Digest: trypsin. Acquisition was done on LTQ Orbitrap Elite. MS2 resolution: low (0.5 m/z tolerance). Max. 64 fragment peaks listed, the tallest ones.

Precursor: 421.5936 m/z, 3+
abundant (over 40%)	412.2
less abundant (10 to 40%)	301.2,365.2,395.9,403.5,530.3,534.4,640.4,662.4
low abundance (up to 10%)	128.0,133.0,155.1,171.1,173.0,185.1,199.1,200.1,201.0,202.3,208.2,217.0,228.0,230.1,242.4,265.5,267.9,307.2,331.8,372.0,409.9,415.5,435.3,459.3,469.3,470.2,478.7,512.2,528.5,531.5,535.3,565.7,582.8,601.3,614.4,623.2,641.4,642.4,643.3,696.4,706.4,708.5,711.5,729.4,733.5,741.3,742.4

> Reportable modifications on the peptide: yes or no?
Yes. Modification entry: a SILAC label on K1 and a SILAC label on K13.

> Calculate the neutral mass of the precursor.
1261.759 Da. Working: subtract the proton mass 1.00728 from the m/z, then multiply by 3.

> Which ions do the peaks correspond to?
208.2 y2; 307.2 y3; 435.3 y4; 534.4 y5; 662.4 y6; 331.8 y6²⁺; 733.5 y7; 459.3 b5; 530.3 b6; 601.3 b7; 301.2 b7²⁺; 729.4 b8; 365.2 b8²⁺; 478.7 b10²⁺; 528.5 b11²⁺; 531.5 b6 M+1; 535.3 y5 M+1

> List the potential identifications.
K(+4)TGPAAAQVQVGK(+4) (confidence 0.99)

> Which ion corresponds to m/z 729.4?
That's b8 at m/z 729.4, in other words the first 8 residues (KTGPAAAQ), charge 1+.

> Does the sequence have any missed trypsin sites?
None.